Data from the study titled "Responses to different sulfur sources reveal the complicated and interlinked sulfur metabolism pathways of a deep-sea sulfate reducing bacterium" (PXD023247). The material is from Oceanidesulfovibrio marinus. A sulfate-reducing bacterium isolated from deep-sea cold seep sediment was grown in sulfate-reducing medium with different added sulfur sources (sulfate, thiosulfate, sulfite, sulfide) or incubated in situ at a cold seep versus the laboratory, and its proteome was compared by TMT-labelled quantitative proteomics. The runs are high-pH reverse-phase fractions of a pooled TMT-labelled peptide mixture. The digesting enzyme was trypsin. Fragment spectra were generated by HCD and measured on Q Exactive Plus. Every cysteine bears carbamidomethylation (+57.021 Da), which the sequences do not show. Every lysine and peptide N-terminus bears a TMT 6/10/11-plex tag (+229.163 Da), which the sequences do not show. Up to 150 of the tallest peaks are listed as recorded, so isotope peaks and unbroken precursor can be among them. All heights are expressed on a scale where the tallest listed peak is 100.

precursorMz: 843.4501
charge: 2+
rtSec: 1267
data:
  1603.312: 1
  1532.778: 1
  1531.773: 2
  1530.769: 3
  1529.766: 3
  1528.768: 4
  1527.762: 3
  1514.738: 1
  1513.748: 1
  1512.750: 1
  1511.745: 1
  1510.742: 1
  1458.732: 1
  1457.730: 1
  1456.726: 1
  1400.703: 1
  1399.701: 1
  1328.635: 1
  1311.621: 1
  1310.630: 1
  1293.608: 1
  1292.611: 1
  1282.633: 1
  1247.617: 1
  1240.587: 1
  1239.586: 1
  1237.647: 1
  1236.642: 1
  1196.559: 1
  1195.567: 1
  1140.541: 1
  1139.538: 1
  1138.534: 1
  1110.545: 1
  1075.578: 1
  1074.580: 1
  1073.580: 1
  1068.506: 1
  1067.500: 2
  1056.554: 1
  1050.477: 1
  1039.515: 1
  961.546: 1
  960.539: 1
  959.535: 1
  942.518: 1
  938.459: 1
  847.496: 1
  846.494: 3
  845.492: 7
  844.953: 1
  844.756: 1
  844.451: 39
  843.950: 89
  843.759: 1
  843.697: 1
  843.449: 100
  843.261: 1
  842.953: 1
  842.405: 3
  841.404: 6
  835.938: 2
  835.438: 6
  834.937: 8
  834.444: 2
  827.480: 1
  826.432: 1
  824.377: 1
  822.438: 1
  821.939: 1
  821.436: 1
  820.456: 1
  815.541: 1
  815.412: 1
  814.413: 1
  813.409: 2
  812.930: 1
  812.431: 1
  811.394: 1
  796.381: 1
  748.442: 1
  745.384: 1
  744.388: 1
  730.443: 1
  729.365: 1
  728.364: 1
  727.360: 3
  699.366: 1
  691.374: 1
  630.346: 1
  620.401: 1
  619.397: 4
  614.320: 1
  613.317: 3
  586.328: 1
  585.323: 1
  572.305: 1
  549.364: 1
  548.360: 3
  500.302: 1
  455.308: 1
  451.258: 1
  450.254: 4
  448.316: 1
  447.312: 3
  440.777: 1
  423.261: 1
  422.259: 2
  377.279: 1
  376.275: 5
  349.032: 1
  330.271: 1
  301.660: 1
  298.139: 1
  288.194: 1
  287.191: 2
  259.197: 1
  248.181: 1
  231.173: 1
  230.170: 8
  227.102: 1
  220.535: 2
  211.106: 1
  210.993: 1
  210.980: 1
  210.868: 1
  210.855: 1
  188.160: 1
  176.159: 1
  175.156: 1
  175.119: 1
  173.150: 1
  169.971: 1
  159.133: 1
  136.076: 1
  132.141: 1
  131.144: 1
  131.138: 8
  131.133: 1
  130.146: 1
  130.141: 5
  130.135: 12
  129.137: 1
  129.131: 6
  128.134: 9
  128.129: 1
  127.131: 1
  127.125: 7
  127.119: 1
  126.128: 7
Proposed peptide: GYYNNPEATAK (confident, 99%)
Mass error: +1.8 ppm
Cleavages seen: 10 of 10
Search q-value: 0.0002
Order taken from the database: none
Fragment matches:
126.128 tag reporter
127.119 tag reporter
127.125 tag reporter
127.131 tag reporter
128.129 tag reporter
128.134 tag reporter
129.131 tag reporter
129.137 tag reporter
130.135 tag reporter
130.141 tag reporter
130.146 tag reporter
131.133 tag reporter
131.138 tag reporter
131.144 tag reporter
132.141 tag reporter 13C
136.076 imm. Y
227.102 int(PE)
230.170 cleaved tag
231.173 cleaved tag 13C
259.197 a1
287.191 b1
288.194 b1 13C
298.139 int(PEA)
376.275 y1
377.279 y1 13C
422.259 a2
423.261 a2 13C
447.312 y2
448.316 y2 13C
450.254 b2
451.258 b2 13C
548.360 y3
549.364 y3 13C
585.323 a3
586.328 a3 13C
613.317 b3
614.320 b3 13C
619.397 y4
620.401 y4 13C
699.366 a4
727.360 b4
728.364 b4 13C
729.365 b4 13C2
748.442 y5
813.409 a5
814.413 a5 13C
815.412 a5 13C2
824.377 b5-NH3
827.480 y6-H2O
834.444 precursor-H2O^2+
834.937 precursor-NH3^2+
835.438 precursor-NH3^2+ 13C
835.938 precursor-NH3^2+ 13C2
841.404 b5
842.405 b5 13C
843.449 precursor^2+
843.950 precursor^2+ 13C
844.451 precursor^2+ 13C2
844.953 precursor^2+ 13C3
845.492 y6
846.494 y6 13C
847.496 y6 13C2
938.459 b6
959.535 y7
960.539 y7 13C
961.546 y7 13C2
1050.477 b7-NH3
1056.554 y8-NH3
1067.500 b7
1068.506 b7 13C
1073.580 y8
1074.580 y8 13C
1075.578 y8 13C2
1110.545 a8
1138.534 b8
1139.538 b8 13C
1140.541 b8 13C2
1236.642 y9
1237.647 y9 13C
1239.586 b9
1240.587 b9 13C
1282.633 a10
1292.611 b10-H2O
1293.608 b10-H2O 13C
1310.630 b10
1399.701 y10
1400.703 y10 13C